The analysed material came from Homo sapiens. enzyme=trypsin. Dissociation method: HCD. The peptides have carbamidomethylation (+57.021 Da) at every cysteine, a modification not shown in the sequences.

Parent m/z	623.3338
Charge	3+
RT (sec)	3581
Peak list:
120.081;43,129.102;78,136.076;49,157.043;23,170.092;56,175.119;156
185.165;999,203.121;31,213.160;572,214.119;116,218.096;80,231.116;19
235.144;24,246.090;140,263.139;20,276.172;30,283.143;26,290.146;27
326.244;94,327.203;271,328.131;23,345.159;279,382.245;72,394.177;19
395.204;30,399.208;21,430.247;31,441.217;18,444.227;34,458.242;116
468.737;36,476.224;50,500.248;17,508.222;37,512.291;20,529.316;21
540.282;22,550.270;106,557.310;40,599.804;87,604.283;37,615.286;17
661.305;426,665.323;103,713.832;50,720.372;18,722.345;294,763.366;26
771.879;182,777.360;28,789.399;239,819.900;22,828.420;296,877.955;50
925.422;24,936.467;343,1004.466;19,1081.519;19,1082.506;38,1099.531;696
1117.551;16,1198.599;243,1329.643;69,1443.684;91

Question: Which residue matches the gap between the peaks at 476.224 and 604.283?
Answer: Here the gap is 128.059, a match for glutamine (Q) with its residue mass of 128.059.

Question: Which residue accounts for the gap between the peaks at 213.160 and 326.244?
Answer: The gap comes to 113.084. The residue that fits is leucine or isoleucine (L/I), residue mass 113.084.

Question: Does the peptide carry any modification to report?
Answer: No.

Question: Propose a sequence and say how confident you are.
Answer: LVLVNMVYFKGQWDR
Est. probability: 0.99

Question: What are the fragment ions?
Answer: imm(F) 120.081, imm(Y) 136.076, y1 175.119, a2 185.165, internal MV-CO 203.121, b2 213.160, internal VN 214.119, internal NM-CO 218.096, internal MV 231.116, internal VY-CO 235.144, internal NM 246.090, internal VY 263.139, internal FK 276.172, y2 290.146, b3 326.244, internal LVN 327.203, internal VNM 345.159, internal MVY 394.177, y6++ 395.204, internal VNMV 444.227, internal LVNM 458.242, y7++ 468.737, y3 476.224, internal NMVY 508.222, y8++ 550.270, y9++ 599.804, y4 604.283, y5 661.305, y10++ 665.323, y11-NH3++ 713.832, y11++ 722.345, y12-NH3++ 763.366, y12++ 771.879, y6 789.399, y13-NH3++ 819.900, y13++ 828.420, y14++ 877.955, y7 936.467, y8-H2O 1081.519, y8-NH3 1082.506, y8 1099.531, y9 1198.599, y10 1329.643, y11 1443.684

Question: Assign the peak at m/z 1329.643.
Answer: The signal at m/z 1329.643 corresponds to y10, namely the last 10 residues (MVYFKGQWDR), charge 1+.